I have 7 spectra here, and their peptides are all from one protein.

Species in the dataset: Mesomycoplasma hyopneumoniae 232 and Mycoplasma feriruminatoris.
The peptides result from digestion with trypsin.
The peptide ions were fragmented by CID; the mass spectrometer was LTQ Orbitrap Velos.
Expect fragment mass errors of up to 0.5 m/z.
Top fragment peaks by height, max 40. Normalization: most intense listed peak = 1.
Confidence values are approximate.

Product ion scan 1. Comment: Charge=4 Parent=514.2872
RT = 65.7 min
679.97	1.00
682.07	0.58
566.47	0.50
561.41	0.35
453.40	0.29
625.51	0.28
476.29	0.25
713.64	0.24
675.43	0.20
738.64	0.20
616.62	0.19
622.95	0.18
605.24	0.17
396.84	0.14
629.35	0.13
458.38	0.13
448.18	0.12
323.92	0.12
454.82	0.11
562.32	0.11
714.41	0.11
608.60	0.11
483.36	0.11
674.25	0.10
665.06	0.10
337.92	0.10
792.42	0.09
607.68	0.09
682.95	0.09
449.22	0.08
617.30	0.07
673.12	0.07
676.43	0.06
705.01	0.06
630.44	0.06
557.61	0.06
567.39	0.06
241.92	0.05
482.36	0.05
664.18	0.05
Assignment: QLSHLILQTDLYEQKPK, 0.99
Labelled peaks: y5 = 629.35; y6 = 792.42; y6++ = 396.84; y7++ = 453.40; y9++ = 561.41; y10++ = 625.51; y11++ = 682.07; y12++ = 738.64; y15+++ = 605.24; b12++ = 713.64; y4-H2O = 482.36; y4-NH3 = 483.36; b4-H2O = 448.18; b6-NH3 = 675.43; b8-H2O++ = 458.38; b10-H2O++ = 566.47; b11-H2O++ = 622.95; y5 iso1 = 630.44; b6-NH3 iso1 = 676.43

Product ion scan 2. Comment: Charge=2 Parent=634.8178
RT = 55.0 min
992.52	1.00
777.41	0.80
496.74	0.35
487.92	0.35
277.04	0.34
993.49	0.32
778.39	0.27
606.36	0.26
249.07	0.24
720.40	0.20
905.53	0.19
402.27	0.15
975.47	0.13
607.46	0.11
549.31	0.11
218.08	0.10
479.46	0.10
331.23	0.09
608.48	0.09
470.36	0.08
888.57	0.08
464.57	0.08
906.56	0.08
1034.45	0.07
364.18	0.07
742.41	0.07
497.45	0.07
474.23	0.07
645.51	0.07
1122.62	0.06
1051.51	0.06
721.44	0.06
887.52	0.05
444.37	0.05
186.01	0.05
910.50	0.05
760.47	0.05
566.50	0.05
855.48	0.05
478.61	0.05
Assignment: FESQGNGFALAK, 0.99
Labelled peaks: y2 = 218.08; y3 = 331.23; y4 = 402.27; y6 = 606.36; y7 = 720.40; y8 = 777.41; y9 = 905.53; y10 = 992.52; y10++ = 496.74; b2 = 277.04; b3 = 364.18; b10 = 1051.51; b11 = 1122.62; y8-NH3 = 760.47; y9-H2O = 887.52; y10-NH3 = 975.47; y10-H2O++ = 487.92; b4-H2O = 474.23; b10-NH3 = 1034.45; a2 = 249.07; a9 = 910.50; y5 or b5 = 549.31; y6 iso1 = 607.46; y7 iso1 = 721.44; y8 iso1 = 778.39; y9 iso1 = 906.56; y10 iso1 = 993.49

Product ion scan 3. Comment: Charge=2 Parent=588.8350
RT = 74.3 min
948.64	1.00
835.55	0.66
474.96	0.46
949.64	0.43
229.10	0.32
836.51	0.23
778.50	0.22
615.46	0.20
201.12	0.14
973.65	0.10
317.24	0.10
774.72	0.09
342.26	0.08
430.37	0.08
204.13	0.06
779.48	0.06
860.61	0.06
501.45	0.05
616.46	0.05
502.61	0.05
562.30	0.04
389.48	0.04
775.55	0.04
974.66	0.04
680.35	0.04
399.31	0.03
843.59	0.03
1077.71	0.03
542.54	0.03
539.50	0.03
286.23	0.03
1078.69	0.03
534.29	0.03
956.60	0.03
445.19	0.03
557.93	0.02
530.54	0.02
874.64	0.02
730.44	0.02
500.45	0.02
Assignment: VELGYNALLGK, 0.99
Labelled peaks: y2 = 204.13; y3 = 317.24; y4 = 430.37; y5 = 501.45; y6 = 615.46; y7 = 778.50; y8 = 835.55; y9 = 948.64; y9++ = 474.96; y10 = 1077.71; y10++ = 539.50; b2 = 229.10; b3 = 342.26; b4 = 399.31; b5 = 562.30; b8 = 860.61; b9 = 973.65; b7-NH3 = 730.44; b8-NH3 = 843.59; b9-NH3 = 956.60; a2 = 201.12; y6 iso1 = 616.46; y7 iso1 = 779.48; y8 iso1 = 836.51; y9 iso1 = 949.64; b9 iso1 = 974.66

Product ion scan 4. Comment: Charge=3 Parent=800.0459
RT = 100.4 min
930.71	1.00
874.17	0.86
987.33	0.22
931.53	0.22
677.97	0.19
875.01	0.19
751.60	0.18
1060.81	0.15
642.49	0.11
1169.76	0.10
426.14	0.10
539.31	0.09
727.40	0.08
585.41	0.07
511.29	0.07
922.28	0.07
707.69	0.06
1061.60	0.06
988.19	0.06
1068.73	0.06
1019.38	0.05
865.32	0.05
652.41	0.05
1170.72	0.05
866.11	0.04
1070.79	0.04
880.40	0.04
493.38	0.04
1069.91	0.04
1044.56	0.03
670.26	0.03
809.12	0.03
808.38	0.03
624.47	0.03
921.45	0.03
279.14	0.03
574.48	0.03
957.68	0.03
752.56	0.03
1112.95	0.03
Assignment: YDFIIMNFANPDMVGHTGDLK, 0.99
Labelled peaks: y6 = 670.26; y7 = 727.40; y11 = 1169.76; y11++ = 585.41; y12++ = 642.49; y13++ = 677.97; y14++ = 751.60; y16++ = 874.17; y17++ = 930.71; y18++ = 987.33; y19++ = 1060.81; b2 = 279.14; b3 = 426.14; b4 = 539.31; b8 = 1044.56; y17-H2O++ = 921.45; b7-NH3 = 880.40; a4 = 511.29; y11 iso1 = 1170.72

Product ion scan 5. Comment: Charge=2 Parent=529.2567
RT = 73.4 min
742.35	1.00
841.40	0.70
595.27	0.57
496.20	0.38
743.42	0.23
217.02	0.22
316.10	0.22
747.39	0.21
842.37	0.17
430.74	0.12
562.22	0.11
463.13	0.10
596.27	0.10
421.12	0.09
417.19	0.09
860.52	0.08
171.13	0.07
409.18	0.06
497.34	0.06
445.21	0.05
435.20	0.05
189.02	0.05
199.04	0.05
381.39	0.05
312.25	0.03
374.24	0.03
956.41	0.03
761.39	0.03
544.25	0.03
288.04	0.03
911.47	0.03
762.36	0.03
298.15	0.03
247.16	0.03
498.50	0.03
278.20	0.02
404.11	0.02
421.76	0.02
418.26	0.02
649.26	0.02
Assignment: TDVFVSMMK, 0.99
Labelled peaks: y2 = 278.20; y3 = 409.18; y4 = 496.20; y5 = 595.27; y6 = 742.35; y7 = 841.40; y7++ = 421.12; y8 = 956.41; b2 = 217.02; b3 = 316.10; b4 = 463.13; b5 = 562.22; b6 = 649.26; b8 = 911.47; b2-H2O = 199.04; b4-H2O = 445.21; b5-H2O = 544.25; a2 = 189.02; a3 = 288.04; a4 = 435.20; y4 iso1 = 497.34; y5 iso1 = 596.27; y6 iso1 = 743.42; y7 iso1 = 842.37

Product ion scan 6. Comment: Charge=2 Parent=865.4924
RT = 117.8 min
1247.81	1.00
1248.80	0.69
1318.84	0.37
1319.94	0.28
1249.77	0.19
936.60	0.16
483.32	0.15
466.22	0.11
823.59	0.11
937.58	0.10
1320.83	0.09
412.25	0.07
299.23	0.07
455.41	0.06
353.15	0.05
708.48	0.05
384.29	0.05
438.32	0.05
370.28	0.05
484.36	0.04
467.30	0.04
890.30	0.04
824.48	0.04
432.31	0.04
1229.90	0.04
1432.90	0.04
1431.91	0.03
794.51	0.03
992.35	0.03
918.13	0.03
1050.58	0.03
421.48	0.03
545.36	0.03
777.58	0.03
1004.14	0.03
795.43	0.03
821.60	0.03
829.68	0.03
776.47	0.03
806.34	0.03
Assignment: LANIAPTILDYLGLDK, 0.99
Labelled peaks: y4 = 432.31; y5 = 545.36; y6 = 708.48; y7 = 823.59; y8 = 936.60; y11 = 1247.81; y12 = 1318.84; y13 = 1431.91; b3 = 299.23; b4 = 412.25; b5 = 483.32; b8 = 794.51; y11-H2O = 1229.90; b5-NH3 = 466.22; b8-H2O = 776.47; b8-NH3 = 777.58; a4 = 384.29; a5 = 455.41; b5-NH3 iso1 = 467.30; b5 iso1 = 484.36; y7 iso1 = 824.48; y8 iso1 = 937.58; y11 iso1 = 1248.80; y12 iso1 = 1319.94; y13 iso1 = 1432.90

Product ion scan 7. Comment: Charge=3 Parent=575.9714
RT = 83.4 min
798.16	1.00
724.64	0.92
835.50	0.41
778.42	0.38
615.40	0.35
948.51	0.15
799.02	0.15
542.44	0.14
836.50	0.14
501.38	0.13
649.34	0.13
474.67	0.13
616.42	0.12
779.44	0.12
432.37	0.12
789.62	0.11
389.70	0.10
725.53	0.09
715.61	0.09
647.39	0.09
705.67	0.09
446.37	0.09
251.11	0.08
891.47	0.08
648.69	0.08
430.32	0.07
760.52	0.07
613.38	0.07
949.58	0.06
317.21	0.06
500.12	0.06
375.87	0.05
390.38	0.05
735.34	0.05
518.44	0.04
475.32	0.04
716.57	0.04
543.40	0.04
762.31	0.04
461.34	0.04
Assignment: MFDRVELGYNALLGK, 0.99
Labelled peaks: y3 = 317.21; y4 = 430.32; y5 = 501.38; y6 = 615.40; y8 = 835.50; y13++ = 724.64; y14++ = 798.16; b5 = 649.34; b7 = 891.47; b7++ = 446.37; b10++ = 613.38; b11++ = 648.69; b12++ = 705.67; y13-H2O++ = 715.61; a2 = 251.11; b6++ or y7++ = 389.70; b8++ or y9++ = 474.67; b6 or y7 = 778.42; b8 or y9 = 948.51; y6 iso1 = 616.42; y8 iso1 = 836.50

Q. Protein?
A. 2,3-bisphosphoglycerate-independent phosphoglycerate mutase (gpmI, Q5ZZU2, Mesomycoplasma hyopneumoniae).

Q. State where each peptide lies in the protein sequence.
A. FESQGNGFALAK (24-35), MFDRVELGYNALLGK (200-214), VELGYNALLGK (204-214), QLSHLILQTDLYEQKPK (271-287), TDVFVSMMK (292-300), YDFIIMNFANPDMVGHTGDLK (392-412), LANIAPTILDYLGLDK (483-498).

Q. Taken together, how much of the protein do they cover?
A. The covered part amounts to 90 of 512 residues (18%).